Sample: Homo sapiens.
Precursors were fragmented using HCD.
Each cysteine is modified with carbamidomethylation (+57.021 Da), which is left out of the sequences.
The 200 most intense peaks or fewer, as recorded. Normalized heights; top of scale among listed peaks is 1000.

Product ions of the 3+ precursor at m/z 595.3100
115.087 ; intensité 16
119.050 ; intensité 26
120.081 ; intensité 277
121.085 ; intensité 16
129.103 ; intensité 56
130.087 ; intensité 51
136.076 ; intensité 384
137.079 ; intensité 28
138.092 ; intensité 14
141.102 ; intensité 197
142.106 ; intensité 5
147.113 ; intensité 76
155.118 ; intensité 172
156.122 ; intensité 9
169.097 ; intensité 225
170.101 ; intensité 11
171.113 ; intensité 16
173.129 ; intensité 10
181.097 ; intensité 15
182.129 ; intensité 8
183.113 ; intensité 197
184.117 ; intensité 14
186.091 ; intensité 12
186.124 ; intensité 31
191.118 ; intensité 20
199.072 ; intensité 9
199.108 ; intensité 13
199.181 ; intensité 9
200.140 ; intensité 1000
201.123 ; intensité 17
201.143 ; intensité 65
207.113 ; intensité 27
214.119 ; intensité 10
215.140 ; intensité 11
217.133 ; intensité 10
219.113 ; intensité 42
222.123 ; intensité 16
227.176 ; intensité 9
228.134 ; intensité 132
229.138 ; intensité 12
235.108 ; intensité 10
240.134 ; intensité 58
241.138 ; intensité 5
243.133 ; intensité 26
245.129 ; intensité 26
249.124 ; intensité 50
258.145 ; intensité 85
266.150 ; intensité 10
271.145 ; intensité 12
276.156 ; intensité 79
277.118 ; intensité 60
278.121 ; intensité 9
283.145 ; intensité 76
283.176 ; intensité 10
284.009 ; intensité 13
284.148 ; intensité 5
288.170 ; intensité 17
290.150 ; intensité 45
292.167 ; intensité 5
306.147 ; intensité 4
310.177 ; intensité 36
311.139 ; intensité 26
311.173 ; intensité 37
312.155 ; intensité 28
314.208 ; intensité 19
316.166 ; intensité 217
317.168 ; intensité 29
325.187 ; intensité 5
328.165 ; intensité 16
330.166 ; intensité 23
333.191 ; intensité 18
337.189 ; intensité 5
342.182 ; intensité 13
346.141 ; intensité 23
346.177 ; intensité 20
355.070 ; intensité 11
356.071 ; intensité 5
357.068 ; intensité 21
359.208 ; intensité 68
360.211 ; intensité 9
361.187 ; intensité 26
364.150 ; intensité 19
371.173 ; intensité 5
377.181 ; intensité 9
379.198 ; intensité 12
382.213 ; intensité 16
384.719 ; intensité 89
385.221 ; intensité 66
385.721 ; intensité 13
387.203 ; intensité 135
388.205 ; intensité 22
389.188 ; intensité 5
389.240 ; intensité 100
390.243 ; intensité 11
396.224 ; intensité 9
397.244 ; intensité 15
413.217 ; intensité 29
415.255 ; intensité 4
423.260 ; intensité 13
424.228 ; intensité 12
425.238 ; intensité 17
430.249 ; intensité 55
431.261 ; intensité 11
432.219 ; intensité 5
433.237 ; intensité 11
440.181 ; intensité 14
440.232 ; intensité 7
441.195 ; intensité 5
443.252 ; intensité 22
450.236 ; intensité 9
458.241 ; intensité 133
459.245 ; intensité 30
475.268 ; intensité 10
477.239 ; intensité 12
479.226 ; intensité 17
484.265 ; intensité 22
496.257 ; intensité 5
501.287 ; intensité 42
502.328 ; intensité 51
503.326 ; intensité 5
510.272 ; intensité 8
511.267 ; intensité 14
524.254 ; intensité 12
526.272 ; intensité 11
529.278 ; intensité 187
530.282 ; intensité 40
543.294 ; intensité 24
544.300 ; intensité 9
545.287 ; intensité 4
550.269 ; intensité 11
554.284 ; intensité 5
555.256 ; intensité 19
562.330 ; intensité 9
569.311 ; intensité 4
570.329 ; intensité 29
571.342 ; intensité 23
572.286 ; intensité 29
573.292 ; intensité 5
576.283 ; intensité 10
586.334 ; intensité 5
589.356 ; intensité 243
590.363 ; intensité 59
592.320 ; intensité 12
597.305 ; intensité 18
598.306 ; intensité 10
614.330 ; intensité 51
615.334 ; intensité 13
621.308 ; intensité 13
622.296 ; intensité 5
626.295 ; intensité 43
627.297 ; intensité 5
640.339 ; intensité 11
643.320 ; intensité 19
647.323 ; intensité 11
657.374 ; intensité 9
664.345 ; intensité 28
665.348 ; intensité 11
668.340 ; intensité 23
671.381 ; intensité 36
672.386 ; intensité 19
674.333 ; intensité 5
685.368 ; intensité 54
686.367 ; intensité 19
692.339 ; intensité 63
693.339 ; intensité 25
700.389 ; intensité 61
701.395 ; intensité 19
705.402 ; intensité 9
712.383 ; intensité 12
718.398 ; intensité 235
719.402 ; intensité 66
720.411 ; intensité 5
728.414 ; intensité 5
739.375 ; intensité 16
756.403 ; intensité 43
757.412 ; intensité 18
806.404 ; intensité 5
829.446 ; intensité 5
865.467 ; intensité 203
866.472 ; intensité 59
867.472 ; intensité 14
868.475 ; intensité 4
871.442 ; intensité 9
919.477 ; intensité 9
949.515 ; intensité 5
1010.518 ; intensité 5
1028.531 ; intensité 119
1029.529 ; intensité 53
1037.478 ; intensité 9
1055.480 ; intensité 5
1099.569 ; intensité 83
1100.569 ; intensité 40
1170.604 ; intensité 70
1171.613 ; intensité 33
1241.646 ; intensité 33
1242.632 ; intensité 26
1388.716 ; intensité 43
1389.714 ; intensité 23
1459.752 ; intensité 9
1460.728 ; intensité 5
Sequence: NIPAFAAAYFESLLEK
Probability: 0.90
Close rivals: none in contention
Molecular formula: C85H126N18O24 | Species: Homo sapiens | Measured neutral mass: 1782.908 Da
Peak labels: 120.081 imm(F); 121.085 imm(F) M+1; 129.103 y1-H2O; 130.087 y1-NH3; 136.076 imm(Y); 137.079 imm(Y) M+1; 141.102 int PA-CO; 142.106 int PA-CO M+1; 147.113 y1; 169.097 int PA; 170.101 int PA M+1; 173.129 int SL-CO; 183.113 int SL-H2O; 184.117 int SL-H2O M+1; 191.118 int AF-CO; 199.181 int LL-CO; 200.140 a2; 201.123 int SL; 201.143 a2 M+1; 207.113 int AY-CO; 214.119 int AAA; 215.140 int LE-CO; 219.113 int AF; 227.176 int LL; 228.134 b2; 229.138 b2 M+1; 235.108 int AY; 243.133 int LE; 249.124 int FE-CO; 258.145 y2-H2O; 276.156 y2; 277.118 int FE; 278.121 int FE M+1; 283.145 int YF-CO; 284.148 int YF-CO M+1; 290.150 int AFA; 306.147 int AAY; 311.139 int YF; 312.155 int ESL-H2O; 314.208 int SLL; 316.166 int PAF; 317.168 int PAF M+1; 325.187 b3; 330.166 int ESL; 346.141 int FES-H2O; 361.187 int AFAA; 364.150 int FES; 377.181 int AAAY; 379.198 b4-NH3; 387.203 int PAFA; 388.205 int PAFA M+1; 389.240 y3; 390.243 y3 M+1; 396.224 b4; 424.228 y7-H2O^2; 433.237 y7^2; 440.181 int YFE; 443.252 int ESLL; 458.241 int PAFAA; 459.245 int PAFAA M+1; 502.328 y4; 526.272 b5-NH3; 529.278 int PAFAAA; 530.282 int PAFAAA M+1; 543.294 b5; 544.300 b5 M+1; 571.342 y5-H2O; 586.334 a6; 589.356 y5; 590.363 y5 M+1; 597.305 b6-NH3; 598.306 b6-NH3 M+1; 614.330 b6; 615.334 b6 M+1; 657.374 a7; 668.340 b7-NH3; 685.368 b7; 686.367 b7 M+1; 700.389 y6-H2O; 701.395 y6-H2O M+1; 718.398 y6; 719.402 y6 M+1; 720.411 y6 M+2; 728.414 a8; 739.375 b8-NH3; 756.403 b8; 757.412 b8 M+1; 865.467 y7; 866.472 y7 M+1; 867.472 y7 M+2; 868.475 y7 M+3; 1010.518 y8-H2O; 1028.531 y8; 1029.529 y8 M+1; 1099.569 y9; 1100.569 y9 M+1; 1170.604 y10; 1171.613 y10 M+1; 1241.646 y11; 1388.716 y12; 1389.714 y12 M+1; 1459.752 y13